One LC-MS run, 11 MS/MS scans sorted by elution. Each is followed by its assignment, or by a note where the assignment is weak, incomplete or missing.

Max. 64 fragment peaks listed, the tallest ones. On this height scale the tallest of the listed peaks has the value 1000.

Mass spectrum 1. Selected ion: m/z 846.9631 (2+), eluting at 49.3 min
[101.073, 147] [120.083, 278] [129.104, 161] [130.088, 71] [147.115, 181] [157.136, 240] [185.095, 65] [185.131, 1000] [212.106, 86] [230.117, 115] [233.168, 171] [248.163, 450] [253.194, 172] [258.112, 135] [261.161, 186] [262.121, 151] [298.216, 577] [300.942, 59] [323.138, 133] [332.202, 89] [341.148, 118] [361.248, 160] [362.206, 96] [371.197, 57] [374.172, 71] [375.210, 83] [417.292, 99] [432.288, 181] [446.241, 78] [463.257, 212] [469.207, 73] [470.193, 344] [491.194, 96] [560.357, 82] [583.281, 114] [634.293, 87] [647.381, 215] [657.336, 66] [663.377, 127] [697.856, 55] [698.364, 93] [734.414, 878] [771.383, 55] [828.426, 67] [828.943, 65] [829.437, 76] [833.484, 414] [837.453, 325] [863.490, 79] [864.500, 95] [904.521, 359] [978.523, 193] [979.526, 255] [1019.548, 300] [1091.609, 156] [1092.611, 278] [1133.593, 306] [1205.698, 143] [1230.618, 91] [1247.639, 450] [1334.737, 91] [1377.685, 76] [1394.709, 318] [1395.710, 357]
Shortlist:
1) IAIFNNDAVSSQAITK selected as M+1 [firm]
Formula: C74H122N20O25
Calculated mass: 1690.8890 Da
Explained intensity: 69%
Bond coverage: 13 of 15
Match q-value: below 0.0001
Observed mass: 1691.912 Da (M+1 peak)
Fragment assignments: 101.073 [imm Q], 120.083 [imm F], 129.104 [y1-H2O+], 130.088 [y1-NH3+], 147.115 [y1+], 157.136 [a2+], 185.131 [b2+], 233.168 [int IF-CO], 248.163 [y2+], 261.161 [int IF], 262.121 [int FN], 298.216 [b3+], 332.202 [int AIF], 361.248 [y3+], 374.172 [int SSQA], 375.210 [int IFN], 432.288 [y4+], 491.194 [int FNND], 647.381 [y6+], 697.856 [y13++], 698.364 [y13++ 13C], 734.414 [y7+], 771.383 [b7-NH3+], 833.484 [y8+], 837.453 [p-H2O++], 904.521 [y9+], 1019.548 [y10+], 1133.593 [y11+], 1230.618 [y12-NH3+], 1247.639 [y12+], 1377.685 [y13-NH3+], 1394.709 [y13+], 1395.710 [y13+ 13C]

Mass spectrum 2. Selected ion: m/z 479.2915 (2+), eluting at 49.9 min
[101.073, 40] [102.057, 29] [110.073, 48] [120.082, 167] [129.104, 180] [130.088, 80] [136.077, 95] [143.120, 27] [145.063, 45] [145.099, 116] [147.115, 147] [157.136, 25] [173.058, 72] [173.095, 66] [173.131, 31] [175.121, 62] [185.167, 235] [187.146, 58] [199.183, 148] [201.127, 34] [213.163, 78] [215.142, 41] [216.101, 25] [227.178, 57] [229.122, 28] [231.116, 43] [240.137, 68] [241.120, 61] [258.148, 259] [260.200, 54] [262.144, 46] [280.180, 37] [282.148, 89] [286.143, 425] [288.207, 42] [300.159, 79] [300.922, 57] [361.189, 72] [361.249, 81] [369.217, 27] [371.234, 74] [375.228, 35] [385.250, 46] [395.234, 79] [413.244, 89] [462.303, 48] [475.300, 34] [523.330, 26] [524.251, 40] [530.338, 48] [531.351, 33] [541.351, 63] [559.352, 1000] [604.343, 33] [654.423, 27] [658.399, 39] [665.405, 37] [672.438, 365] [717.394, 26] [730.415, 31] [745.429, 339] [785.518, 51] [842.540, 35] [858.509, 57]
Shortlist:
1) N[+0.9840]GIIPTTIK [firm]
Formula: C43H76N10O14
Calculated mass: 956.5542 Da
Explained intensity: 57%
Bond coverage: 8 of 8
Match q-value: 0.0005
Observed mass: 956.568 Da
Fragment assignments: 129.104 [y1-H2O+], 130.088 [y1-NH3+], 145.063 [a2+], 147.115 [y1+], 173.058 [b2+], 187.146 [int TI-CO], 199.183 [int II-CO], 215.142 [int TI], 227.178 [int II], 258.148 [a3+], 260.200 [y2+], 280.180 [y5++], 282.148 [int PTT-H2O], 286.143 [b3+], 300.159 [int PTT], 361.249 [y3+], 413.244 [int IPTT], 462.303 [y4+], 559.352 [y5+], 654.423 [y6-H2O+], 672.438 [y6+], 785.518 [y7+], 842.540 [y8+]

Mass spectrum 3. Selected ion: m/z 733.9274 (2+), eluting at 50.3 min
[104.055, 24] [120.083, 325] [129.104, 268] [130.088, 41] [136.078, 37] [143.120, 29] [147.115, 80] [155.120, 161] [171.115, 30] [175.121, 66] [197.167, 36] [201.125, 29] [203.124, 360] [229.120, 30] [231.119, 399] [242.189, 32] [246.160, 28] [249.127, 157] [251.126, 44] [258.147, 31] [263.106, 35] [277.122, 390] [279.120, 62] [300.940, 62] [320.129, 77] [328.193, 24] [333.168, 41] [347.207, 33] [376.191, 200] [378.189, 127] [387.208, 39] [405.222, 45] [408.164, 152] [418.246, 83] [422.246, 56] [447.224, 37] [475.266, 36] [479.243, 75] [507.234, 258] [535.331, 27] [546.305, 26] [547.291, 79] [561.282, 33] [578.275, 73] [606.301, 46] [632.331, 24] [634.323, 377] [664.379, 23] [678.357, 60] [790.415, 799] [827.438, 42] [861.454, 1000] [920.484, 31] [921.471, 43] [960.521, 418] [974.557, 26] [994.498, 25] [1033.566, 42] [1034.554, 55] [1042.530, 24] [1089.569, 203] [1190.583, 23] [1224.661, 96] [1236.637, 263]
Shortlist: unassigned
Observed mass: 1465.840 Da

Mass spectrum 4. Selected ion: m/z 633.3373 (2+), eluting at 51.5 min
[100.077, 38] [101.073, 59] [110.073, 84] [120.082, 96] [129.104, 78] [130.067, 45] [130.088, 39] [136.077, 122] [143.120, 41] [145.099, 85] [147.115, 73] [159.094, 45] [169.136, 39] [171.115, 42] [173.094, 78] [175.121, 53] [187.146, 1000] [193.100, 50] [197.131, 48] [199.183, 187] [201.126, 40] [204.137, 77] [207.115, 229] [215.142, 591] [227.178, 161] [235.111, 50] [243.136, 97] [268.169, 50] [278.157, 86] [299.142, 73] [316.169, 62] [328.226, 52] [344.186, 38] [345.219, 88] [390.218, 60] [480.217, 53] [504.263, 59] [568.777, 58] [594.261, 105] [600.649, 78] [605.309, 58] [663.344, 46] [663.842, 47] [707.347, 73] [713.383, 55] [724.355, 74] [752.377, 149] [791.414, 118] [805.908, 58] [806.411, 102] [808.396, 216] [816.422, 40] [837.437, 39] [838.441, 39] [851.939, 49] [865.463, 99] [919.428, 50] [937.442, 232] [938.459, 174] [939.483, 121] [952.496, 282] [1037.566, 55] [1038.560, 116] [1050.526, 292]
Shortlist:
1) TLLETLNSDMK selected as M+1 [firm]
Formula: C53H93N13O20S
Calculated mass: 1263.6381 Da
Explained intensity: 50%
Bond coverage: 8 of 10
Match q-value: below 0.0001
Observed mass: 1264.660 Da (M+1 peak)
Fragment assignments: 129.104 [y1-H2O+], 130.088 [y1-NH3+], 147.115 [y1+], 187.146 [a2+], 197.131 [b2-H2O+], 199.183 [int LL-CO], 215.142 [b2+], 227.178 [int LL], 243.136 [int LE], 278.157 [y2+], 328.226 [b3+], 344.186 [int LET], 480.217 [y4+], 594.261 [y5+], 707.347 [y6+], 808.396 [y7+], 919.428 [y8-H2O+], 937.442 [y8+], 1050.526 [y9+]

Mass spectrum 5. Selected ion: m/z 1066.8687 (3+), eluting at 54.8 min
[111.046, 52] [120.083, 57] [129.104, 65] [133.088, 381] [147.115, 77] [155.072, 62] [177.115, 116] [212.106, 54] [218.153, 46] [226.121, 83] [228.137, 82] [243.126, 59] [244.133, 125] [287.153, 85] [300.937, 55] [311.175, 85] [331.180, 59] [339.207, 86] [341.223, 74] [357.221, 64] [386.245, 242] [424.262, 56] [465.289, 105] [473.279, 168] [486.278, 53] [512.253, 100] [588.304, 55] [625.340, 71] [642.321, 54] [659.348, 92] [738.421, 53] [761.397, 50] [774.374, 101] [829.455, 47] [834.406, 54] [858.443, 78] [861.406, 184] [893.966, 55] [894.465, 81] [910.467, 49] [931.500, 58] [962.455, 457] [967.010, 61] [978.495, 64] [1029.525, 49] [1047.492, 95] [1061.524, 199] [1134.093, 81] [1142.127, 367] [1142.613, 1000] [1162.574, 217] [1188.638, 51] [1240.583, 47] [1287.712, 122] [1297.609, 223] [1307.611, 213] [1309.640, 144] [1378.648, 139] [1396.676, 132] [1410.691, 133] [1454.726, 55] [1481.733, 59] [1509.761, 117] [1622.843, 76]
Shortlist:
1) AATLFQEGLKEVGENQATFTVTSDADSPAAK selected as M+2 [fair]
2) AATLFQEGLKEVGEN[+0.9840]QATFTVTSDADSPAAK selected as M+1 [speculative]
Observed mass: 3197.584 Da (M+2 peak)
Fragment assignments for the first candidate: 120.083 [imm F], 129.104 [y1-H2O+], 147.115 [y1+], 218.153 [y2+], 226.121 [b3-H2O+], 228.137 [y5-H2O++], 244.133 [b3+], 339.207 [b4-H2O+], 357.221 [b4+], 386.245 [y4+], 473.279 [y5+], 486.278 [b5-H2O+], 588.304 [y6+], 642.321 [y7-NH3+], 659.348 [y7+], 761.397 [b7+], 774.374 [y8+], 858.443 [b16++], 861.406 [y9+], 893.966 [b17++], 894.465 [b17++ 13C], 931.500 [b9+], 962.455 [y10+], 1061.524 [y11+], 1162.574 [y12+], 1188.638 [b11+], 1287.712 [b12+], 1309.640 [y13+], 1410.691 [y14+], 1454.726 [b28++], 1481.733 [y15+]

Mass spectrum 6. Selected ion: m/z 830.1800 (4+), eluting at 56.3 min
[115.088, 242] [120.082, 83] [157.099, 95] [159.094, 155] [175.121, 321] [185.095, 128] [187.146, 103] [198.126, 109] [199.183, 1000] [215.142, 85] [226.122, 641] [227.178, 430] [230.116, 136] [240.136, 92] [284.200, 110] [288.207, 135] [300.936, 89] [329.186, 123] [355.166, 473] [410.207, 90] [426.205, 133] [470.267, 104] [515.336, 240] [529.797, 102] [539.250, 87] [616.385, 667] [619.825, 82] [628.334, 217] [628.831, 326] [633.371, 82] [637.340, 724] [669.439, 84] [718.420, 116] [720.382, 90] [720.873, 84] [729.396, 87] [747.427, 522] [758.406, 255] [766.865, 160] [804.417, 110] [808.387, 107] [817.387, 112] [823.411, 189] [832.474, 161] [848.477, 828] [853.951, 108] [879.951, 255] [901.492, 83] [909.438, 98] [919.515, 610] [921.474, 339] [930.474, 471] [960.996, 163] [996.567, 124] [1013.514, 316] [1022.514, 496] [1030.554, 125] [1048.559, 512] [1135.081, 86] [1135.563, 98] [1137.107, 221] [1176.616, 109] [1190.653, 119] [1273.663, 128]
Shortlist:
1) LIGADDFYDKHAGELLTPSPQEATMTNLIR selected as M+1 [firm]
Formula: C146H230N38O48S
Calculated mass: 3315.6445 Da
Explained intensity: 80%
Bond coverage: 17 of 29
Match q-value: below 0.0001
Observed mass: 3316.691 Da (M+1 peak)
Fragment assignments: 120.082 [imm F], 157.099 [int PS-CO], 175.121 [y1+], 185.095 [int PS], 187.146 [int LT-CO], 198.126 [int PQ-CO], 199.183 [a2+], 215.142 [int LT], 226.122 [int PQ], 227.178 [b2+], 284.200 [b3+], 288.207 [y2+], 329.186 [int TNL], 355.166 [int PQE], 410.207 [int PSPQ], 426.205 [int PQEA], 470.267 [b5+], 515.336 [y4+], 539.250 [int PSPQE], 616.385 [y5+], 628.334 [y11-H2O++], 628.831 [y11-NH3++], 637.340 [y11++], 720.382 [y13-H2O++], 720.873 [y13-NH3++], 747.427 [y6+], 766.865 [b14++], 823.411 [b15++], 848.477 [y7+], 879.951 [b16++], 919.515 [y8+], 921.474 [b17-H2O++], 930.474 [b17++], 1013.514 [b19-H2O++], 1022.514 [b19++], 1030.554 [y9-H2O+], 1048.559 [y9+], 1135.081 [b21++], 1176.616 [y10+], 1273.663 [y11+]

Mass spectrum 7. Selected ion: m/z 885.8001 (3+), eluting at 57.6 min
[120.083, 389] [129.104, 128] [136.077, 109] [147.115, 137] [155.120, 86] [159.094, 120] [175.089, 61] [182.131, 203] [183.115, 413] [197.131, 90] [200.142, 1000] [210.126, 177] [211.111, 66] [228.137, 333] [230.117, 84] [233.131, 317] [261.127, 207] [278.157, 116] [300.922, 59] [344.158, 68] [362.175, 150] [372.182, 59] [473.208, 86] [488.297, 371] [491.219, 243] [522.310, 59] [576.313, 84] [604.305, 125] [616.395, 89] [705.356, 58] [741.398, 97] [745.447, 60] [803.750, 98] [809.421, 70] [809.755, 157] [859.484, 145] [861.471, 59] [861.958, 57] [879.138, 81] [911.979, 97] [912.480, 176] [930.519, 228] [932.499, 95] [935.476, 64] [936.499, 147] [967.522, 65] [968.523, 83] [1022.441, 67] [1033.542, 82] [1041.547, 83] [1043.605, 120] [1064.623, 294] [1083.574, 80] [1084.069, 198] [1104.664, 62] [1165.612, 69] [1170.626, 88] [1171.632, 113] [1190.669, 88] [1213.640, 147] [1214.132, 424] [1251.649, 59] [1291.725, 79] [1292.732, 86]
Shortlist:
1) QVPYTEITSDDLTFLANEKPIMK selected as M+2 [firm]
Formula: C119H189N27O39S
Calculated mass: 2652.3357 Da
Explained intensity: 56%
Bond coverage: 13 of 22
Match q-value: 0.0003
Observed mass: 2654.378 Da (M+2 peak)
Fragment assignments: 120.083 [imm F], 129.104 [y1-H2O+], 136.077 [imm Y], 147.115 [y1+], 197.131 [int VP], 200.142 [a2+], 210.126 [b2-H2O+], 211.111 [b2-NH3+], 228.137 [b2+], 261.127 [y2-NH3+], 278.157 [y2+], 362.175 [int PYT], 488.297 [y4+], 491.219 [int PYTE], 522.310 [y9++], 604.305 [int PYTEI], 616.395 [y5+], 705.356 [int PYTEIT], 809.421 [y14-NH3++], 859.484 [y7+], 911.979 [y16++], 912.480 [y16++ 13C], 930.519 [y8+], 968.523 [y17++], 1043.605 [y9+], 1083.574 [y19++], 1084.069 [y19++ 13C], 1190.669 [y10+], 1291.725 [y11+], 1292.732 [y11+ 13C]

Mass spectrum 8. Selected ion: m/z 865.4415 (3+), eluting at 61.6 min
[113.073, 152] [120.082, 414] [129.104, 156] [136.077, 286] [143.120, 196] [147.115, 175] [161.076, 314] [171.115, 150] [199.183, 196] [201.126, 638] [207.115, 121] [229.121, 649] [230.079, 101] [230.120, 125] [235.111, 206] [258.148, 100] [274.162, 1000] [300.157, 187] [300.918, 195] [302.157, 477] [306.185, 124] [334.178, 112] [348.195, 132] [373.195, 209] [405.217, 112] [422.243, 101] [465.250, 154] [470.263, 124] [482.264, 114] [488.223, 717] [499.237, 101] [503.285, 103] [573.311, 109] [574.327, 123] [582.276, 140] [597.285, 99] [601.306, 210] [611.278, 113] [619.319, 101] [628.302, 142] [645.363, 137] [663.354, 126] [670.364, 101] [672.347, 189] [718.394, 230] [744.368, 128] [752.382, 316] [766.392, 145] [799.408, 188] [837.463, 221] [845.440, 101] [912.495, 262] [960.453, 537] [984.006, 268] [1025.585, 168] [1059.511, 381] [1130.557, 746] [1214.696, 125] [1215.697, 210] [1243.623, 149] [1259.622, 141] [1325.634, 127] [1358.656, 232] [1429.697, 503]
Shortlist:
1) NKDGQYFGSITNNELLETFFQK selected as M+1 [good]
Formula: C117H173N29O38
Calculated mass: 2592.2496 Da
Explained intensity: 17%
Bond coverage: 7 of 21
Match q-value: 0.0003
Observed mass: 2593.303 Da (M+1 peak)
Fragment assignments: 113.073 [b2-H2O++], 120.082 [imm F], 129.104 [y1-H2O+], 136.077 [imm Y], 147.115 [y1+], 258.148 [y2-NH3+], 405.217 [y3-NH3+], 422.243 [y3+], 597.285 [b11-H2O++], 670.364 [y5+], 799.408 [y6+], 912.495 [y7+], 1025.585 [y8+], 1325.634 [b12+]

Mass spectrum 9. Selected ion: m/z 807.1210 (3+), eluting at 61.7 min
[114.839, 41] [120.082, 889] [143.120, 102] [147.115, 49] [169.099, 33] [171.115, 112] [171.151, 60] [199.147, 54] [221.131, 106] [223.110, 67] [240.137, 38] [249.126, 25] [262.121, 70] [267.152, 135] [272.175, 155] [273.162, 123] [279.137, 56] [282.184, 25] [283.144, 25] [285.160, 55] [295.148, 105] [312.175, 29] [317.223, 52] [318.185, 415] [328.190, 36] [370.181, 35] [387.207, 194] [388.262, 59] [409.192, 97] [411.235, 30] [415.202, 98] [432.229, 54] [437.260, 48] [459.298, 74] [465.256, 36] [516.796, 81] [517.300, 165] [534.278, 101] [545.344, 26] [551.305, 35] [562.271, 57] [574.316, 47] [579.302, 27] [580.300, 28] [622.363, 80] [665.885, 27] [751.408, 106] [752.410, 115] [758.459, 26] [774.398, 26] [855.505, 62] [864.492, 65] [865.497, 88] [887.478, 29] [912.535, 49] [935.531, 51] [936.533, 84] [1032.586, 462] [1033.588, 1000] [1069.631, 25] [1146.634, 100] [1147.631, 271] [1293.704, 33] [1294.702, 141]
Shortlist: unidentified
Observed mass: 2418.341 Da

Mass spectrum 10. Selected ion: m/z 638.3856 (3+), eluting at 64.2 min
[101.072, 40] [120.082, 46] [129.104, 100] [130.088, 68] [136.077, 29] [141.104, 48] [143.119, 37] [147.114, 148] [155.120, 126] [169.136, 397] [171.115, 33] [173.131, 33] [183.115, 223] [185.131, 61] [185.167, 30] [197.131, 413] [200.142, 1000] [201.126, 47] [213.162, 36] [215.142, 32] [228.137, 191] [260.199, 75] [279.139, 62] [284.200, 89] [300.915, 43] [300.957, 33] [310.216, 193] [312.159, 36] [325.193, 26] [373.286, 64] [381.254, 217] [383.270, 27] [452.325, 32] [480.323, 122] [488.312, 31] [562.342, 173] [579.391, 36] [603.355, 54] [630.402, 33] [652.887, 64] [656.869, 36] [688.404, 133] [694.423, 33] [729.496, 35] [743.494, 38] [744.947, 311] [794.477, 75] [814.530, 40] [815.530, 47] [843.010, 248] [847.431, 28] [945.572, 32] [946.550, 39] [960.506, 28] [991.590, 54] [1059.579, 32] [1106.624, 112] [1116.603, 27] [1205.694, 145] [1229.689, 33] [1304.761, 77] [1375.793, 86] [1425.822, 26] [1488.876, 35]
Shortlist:
1) NLPVIAVVDFDKLDLIK selected as M+1 [firm]
Formula: C90H150N20O25
Calculated mass: 1911.1081 Da
Explained intensity: 80%
Bond coverage: 13 of 16
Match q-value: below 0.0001
Observed mass: 1912.135 Da (M+1 peak)
Fragment assignments: 120.082 [imm F], 129.104 [y1-H2O+], 130.088 [y1-NH3+], 143.119 [int AV-CO], 147.114 [y1+], 169.136 [int PV-CO], 171.115 [int AV], 185.131 [int IA], 185.167 [int VI-CO], 197.131 [int PV], 200.142 [a2+], 213.162 [int VI], 228.137 [b2+], 260.199 [y2+], 284.200 [int VIA], 310.216 [int LPV], 325.193 [b3+], 373.286 [y3+], 381.254 [int PVIA], 383.270 [int VIAV], 480.323 [int PVIAV], 488.312 [y4+], 562.342 [y15+++], 579.391 [int PVIAVV], 603.355 [y10++], 652.887 [y11++], 688.404 [y12++], 729.496 [y6+], 744.947 [y13++], 794.477 [y14++], 843.010 [y15++], 991.590 [y8+], 1106.624 [y9+], 1205.694 [y10+], 1304.761 [y11+], 1375.793 [y12+], 1488.876 [y13+]

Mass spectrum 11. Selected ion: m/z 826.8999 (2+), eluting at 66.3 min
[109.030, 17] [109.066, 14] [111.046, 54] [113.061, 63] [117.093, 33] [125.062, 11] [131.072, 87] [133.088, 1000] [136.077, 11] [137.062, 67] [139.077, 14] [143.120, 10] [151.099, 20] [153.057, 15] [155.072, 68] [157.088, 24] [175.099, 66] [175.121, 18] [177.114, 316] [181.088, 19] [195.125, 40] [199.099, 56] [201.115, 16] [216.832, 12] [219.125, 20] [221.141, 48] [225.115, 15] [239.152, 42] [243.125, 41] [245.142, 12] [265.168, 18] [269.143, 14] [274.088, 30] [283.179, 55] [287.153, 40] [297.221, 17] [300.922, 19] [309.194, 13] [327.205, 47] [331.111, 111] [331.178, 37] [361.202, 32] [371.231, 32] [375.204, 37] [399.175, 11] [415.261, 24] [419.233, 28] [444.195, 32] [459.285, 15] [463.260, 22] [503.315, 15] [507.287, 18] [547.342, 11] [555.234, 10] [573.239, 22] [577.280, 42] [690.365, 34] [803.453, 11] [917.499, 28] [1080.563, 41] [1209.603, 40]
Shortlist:
1) [+27.9949]-MNGLEYNIISEWR [tentative]
Observed mass: 1651.785 Da
Fragment assignments: 136.077 [imm Y], 175.121 [y1+], 274.088 [b2+], 331.111 [b3+], 361.202 [y2+], 444.195 [b4+], 555.234 [b5-H2O+], 573.239 [b5+], 577.280 [y4+], 690.365 [y5+], 803.453 [y6+], 917.499 [y7+], 1080.563 [y8+], 1209.603 [y9+]

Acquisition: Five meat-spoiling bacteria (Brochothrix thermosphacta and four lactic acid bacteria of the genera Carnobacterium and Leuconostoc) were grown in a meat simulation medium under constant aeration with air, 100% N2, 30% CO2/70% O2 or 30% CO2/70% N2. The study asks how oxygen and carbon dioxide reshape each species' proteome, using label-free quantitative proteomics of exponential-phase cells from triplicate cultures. Recorded for this sample: material: bacterial cells; medium: meat simulation medium; time: exponential growth phase. Digested with trypsin. MS/MS on Q Exactive HF-X, fragmentation by HCD.